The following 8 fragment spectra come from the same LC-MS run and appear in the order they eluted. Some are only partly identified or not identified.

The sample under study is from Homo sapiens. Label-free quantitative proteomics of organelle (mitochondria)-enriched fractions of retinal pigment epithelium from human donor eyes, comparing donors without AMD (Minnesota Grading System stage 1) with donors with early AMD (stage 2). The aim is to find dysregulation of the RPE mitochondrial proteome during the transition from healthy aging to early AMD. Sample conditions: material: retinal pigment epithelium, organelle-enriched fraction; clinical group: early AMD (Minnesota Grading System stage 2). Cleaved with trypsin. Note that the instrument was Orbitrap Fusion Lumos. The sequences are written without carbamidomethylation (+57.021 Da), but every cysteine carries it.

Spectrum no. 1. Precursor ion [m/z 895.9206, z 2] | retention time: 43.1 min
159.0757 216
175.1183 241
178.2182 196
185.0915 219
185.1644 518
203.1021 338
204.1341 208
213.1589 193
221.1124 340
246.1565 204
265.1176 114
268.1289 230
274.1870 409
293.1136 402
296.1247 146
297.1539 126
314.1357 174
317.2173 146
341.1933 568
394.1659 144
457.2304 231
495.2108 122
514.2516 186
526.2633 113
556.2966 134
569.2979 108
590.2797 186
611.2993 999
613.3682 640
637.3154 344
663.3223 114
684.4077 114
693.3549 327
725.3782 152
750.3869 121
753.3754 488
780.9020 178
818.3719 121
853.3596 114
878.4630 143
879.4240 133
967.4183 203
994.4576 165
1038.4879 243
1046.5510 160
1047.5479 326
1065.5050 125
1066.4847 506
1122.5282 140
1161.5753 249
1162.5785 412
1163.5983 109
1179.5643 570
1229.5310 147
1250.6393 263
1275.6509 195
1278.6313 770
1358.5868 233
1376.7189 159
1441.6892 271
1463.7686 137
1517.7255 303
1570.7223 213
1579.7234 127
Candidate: LVSGMQHPGSAGGVYETT
Chance of being right: 0.90
PTMs: none; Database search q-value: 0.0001; Neutral mass: 1789.827 Da
Peaks accounted for: 1278.63 b14, 1179.56 b13, 185.16 a2, 753.38 b7, 221.11 y2, 203.10 y2-H2O, 1441.69 b15, 1038.49 y11, 1570.72 b16, 213.16 b2, 590.28 b13^2, 725.38 a7, 1122.53 b12, 1065.51 b11, 495.21 y4-H2O

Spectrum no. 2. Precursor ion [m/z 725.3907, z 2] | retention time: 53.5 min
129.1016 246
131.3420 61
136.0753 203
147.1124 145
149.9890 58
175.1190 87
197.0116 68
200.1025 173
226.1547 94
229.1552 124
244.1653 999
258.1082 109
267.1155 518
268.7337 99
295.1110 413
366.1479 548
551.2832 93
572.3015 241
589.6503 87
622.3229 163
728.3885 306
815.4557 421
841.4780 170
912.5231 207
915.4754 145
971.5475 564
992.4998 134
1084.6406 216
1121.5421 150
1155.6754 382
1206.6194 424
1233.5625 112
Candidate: MYALGVGASIKDPK
Chance of being right: 0.90
PTMs: none; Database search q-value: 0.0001; Neutral mass: 1448.767 Da
Peaks accounted for: 244.17 y2, 971.55 y10, 366.15 b3, 267.12 a2, 1206.62 b12, 815.46 y8, 295.11 b2, 1155.68 y12, 129.10 y1-H2O, 1084.64 y11, 136.08 imm Y, 147.11 y1, 226.15 y2-H2O

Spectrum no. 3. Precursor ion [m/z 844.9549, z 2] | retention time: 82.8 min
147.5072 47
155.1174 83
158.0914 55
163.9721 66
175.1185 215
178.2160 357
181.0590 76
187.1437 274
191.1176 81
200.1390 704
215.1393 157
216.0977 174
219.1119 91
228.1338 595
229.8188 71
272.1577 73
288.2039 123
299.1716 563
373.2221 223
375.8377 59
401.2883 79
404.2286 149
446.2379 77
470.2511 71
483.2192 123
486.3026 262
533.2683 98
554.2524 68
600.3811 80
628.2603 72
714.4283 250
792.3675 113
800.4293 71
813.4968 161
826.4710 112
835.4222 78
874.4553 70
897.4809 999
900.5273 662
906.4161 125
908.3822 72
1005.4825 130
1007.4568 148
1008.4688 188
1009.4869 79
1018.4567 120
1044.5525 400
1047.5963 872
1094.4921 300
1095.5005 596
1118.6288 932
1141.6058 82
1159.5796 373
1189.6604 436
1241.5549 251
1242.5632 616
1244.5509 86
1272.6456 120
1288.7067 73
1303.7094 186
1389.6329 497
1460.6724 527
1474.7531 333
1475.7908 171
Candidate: TLGNNAAFSVNQAIIR
Chance of being right: 0.99
PTMs: none; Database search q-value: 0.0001; Neutral mass: 1687.895 Da
Peaks accounted for: 1118.63 y10, 1047.60 y9, 900.53 y8, 1189.66 y11, 1474.75 y14, 187.14 a2, 714.43 y6, 175.12 y1, 1303.71 y12, 813.50 y7, 215.14 b2, 288.20 y2, 483.22 b5-NH3, 600.38 y5, 401.29 y3, 272.16 b3, 554.25 b6-NH3, 158.09 y1-NH3

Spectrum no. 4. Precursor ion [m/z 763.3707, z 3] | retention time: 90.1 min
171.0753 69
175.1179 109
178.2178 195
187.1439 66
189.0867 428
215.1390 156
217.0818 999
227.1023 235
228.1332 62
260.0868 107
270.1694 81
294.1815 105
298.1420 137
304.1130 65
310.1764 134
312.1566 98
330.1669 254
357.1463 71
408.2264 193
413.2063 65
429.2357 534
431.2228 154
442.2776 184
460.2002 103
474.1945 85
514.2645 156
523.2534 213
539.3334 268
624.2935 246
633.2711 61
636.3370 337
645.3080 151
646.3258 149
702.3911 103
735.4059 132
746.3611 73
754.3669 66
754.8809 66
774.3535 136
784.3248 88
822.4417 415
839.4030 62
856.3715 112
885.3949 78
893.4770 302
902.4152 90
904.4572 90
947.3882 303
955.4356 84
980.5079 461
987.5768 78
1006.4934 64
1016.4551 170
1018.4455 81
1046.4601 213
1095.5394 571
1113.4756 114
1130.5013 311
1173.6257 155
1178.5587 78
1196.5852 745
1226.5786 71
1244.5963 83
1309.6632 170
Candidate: ETAM[Oxidation]IAKSELTDSASVLDNFK picked at isotope +2
Chance of being right: 0.90
PTMs: oxidation on M4; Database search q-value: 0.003; Neutral mass: 2287.090 Da (M+2 peak)
Peaks accounted for: 1196.59 y11, 1095.54 y10, 980.51 y9, 822.44 y7, 636.34 y5, 893.48 y8, 330.17 internal-SEL, 523.25 y4, 408.23 y3, 1309.66 y12, 645.31 b12-NH3^2, 735.41 y6, 294.18 y2, 312.16 internal-SEL-H2O, 754.37 y14-H2O^2, 304.11 internal-TDS

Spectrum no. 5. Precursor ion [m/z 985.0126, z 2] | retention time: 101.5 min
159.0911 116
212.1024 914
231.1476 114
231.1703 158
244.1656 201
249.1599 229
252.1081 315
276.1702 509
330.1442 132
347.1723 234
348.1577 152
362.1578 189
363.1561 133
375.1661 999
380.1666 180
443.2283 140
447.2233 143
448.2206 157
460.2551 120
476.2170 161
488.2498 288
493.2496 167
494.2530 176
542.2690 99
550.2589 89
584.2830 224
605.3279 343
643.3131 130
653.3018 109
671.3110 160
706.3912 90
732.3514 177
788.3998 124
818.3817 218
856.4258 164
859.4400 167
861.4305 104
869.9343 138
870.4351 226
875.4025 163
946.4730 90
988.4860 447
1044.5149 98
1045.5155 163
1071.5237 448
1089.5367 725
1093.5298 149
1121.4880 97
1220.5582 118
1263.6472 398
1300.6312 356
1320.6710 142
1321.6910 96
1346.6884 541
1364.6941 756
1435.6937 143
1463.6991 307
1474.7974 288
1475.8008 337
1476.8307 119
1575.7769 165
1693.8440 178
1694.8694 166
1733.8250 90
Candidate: FKPSYVHSFGLTPNYIV
Chance of being right: 0.99
PTMs: none; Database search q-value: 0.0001; Neutral mass: 1968.011 Da
Peaks accounted for: 375.17 internal-PNY, 1364.69 b12, 1346.69 y12, 276.17 b2, 1263.65 b11, 605.33 y5, 488.25 internal-PNYI, 870.44 b15^2 M+1, 584.28 internal-PSYVH, 1693.84 y15, 859.44 b7, 1575.78 b14, 671.31 internal-PSYVHS, 231.17 y2, 1093.53 b9, 447.22 internal-PSYV, 443.23 b4-NH3, 869.93 b15^2, 788.40 b14^2, 460.26 b4, 861.43 b15-NH3^2, 946.47 b8

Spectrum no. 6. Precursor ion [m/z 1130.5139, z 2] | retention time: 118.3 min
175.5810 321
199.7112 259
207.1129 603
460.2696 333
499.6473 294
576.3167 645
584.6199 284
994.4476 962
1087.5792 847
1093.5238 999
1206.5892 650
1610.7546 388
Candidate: SFSTLDCGWIVSDCTAEALK
Chance of being right: 0.60
Neutral mass: 2259.013 Da
Peaks accounted for: 1093.52 y10, 994.45 y9, 1206.59 y11, 207.11 a2, 460.27 y4

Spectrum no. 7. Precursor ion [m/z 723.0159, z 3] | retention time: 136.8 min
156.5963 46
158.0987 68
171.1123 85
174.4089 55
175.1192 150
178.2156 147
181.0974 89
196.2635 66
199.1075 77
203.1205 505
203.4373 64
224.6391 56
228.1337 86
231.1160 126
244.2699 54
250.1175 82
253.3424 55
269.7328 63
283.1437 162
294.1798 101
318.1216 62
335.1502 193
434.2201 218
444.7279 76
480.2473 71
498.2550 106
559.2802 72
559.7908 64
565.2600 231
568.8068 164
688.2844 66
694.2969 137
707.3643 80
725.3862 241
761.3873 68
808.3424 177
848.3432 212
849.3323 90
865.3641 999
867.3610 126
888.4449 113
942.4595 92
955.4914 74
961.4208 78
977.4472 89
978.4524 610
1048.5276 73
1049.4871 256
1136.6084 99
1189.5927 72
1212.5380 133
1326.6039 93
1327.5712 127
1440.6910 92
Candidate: MVPTINAIN[Deamidated]YALGNEMVCR
Chance of being right: 0.65
Lower-ranked matches: MVPTIN[Deamidated]AINYALGNEMVCR, probability 0.35
Neutral mass: 2166.026 Da
Peaks accounted for, taking the likeliest candidate: 865.36 y7, 978.45 y8, 203.12 a2, 1049.49 y9, 565.26 y4, 434.22 y3, 848.34 y7-NH3, 335.15 y2, 808.34 y6, 175.12 y1, 694.30 y5, 1212.54 y10, 1327.57 y11, 231.12 b2, 181.10 internal-PT-H2O, 228.13 internal-IN, 171.11 internal-LG, 961.42 y8-NH3, 199.11 internal-PT, 955.49 b9, 1189.59 b11, 318.12 y2-NH3

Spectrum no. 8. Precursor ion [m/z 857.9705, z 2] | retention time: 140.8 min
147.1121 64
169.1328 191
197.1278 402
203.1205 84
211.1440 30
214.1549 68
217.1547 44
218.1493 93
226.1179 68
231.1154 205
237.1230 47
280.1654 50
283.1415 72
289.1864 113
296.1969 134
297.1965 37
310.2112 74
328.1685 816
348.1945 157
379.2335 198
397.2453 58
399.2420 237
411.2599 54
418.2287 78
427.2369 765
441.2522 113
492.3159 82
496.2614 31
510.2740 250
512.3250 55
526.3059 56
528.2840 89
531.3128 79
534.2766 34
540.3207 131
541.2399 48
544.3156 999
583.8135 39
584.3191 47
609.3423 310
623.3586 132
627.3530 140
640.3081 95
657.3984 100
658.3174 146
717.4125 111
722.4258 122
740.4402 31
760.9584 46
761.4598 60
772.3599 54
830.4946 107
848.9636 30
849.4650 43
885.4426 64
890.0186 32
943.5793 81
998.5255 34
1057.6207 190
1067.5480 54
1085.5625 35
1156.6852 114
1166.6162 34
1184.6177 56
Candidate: [Glu->pyro-Glu]-EFGDKVNLLSVLEAAK
Chance of being right: 0.70
Neutral mass: 1713.926 Da
Peaks accounted for: 231.12 a2, 1057.62 y10, 658.32 b6, 1156.69 y11, 289.19 y3, 717.41 y7, 830.49 y8, 640.31 b6-H2O, 218.15 y2, 943.58 y9, 531.31 y5, 418.23 y4, 885.44 b8, 147.11 y1, 1184.62 b11, 772.36 b7, 1067.55 b10-H2O, 541.24 b5-H2O, 584.32 b11-H2O^2 M+1, 849.47 prec-H2O^2 M+1, 583.81 b11-H2O^2, 1085.56 b10, 534.28 b10-H2O^2, 998.53 b9, 1166.62 b11-H2O, 848.96 prec-H2O^2